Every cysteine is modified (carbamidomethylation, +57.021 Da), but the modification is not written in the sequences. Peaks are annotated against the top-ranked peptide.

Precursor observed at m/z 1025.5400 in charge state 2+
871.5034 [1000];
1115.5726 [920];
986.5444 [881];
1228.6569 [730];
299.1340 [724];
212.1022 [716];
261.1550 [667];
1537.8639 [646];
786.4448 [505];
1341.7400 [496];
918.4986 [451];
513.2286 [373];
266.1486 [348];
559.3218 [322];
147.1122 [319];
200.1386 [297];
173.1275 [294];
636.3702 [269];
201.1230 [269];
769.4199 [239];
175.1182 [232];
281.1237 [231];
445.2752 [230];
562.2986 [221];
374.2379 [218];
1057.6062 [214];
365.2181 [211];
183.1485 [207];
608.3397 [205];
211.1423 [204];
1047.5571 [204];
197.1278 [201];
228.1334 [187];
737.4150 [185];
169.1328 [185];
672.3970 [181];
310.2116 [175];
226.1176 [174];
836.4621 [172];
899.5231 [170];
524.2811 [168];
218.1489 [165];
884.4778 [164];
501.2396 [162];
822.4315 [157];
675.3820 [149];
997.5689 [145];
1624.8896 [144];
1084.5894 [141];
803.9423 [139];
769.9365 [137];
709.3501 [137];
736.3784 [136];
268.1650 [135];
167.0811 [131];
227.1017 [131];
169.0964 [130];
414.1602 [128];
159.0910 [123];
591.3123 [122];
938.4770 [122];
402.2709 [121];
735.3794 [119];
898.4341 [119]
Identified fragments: y1 147.1122, y2 218.1489, y4 402.2709, y5 562.2986, y6 675.3820, y8 871.5034, y10 1115.5726, y11 1228.6569, y12 1341.7400, y14 1537.8639, y15 1624.8896, y17^2 918.4986, b5 513.2286, b7 709.3501, b8 822.4315, y2-H2O 200.1386, y2-NH3 201.1230, y15-H2O^2 803.9423, PV-CO internal 169.1328, PV internal 197.1278, PN internal 212.1022, PNS-H2O internal 281.1237, PNS internal 299.1340, PVL internal 310.2116, DPNS internal 414.1602, PNSPVL internal 608.3397
Top hit: VDPNSPVLLEDPVLCALAK 99%
Chemical formula: C91H152N22O29S; Intensity explained: 52%; Cleavages seen: 12 of 18; Measured neutral mass: 2049.065 Da; Order not shown by the fragments: V1-D2, P3-N4, P6-V7, E10-D11, P12-V13, A16-L17

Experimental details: Derived from Homo sapiens. Recorded for this sample: material: glioblastoma cell line cells. The peptide ions were fragmented by HCD.